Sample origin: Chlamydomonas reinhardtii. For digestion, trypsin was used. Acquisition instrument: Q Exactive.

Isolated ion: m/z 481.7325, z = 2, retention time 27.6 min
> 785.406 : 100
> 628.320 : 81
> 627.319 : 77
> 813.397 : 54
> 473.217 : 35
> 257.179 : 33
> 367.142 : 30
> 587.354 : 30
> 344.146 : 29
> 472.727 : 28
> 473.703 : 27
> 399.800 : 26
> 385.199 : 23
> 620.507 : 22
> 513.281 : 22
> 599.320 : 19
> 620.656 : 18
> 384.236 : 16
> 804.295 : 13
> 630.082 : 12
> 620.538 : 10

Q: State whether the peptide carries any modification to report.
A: Negative.

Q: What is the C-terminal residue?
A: Residue: methionine (M).

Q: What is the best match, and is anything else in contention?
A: RVAGENWM
Match confidence: very strong
Alternatives: none found

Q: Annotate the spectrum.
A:
ion	m/z
a7	785.41
b6	627.32
b7	813.40
p-NH3++	473.22
p-H2O++	472.73
b5	513.28
b4	384.24

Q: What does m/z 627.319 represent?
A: m/z: 627.319 | Ion: b6 | Description: the first 6 residues (RVAGEN), charge 1+

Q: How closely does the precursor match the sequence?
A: Calc. m/z 481.7293, error +6.7 ppm.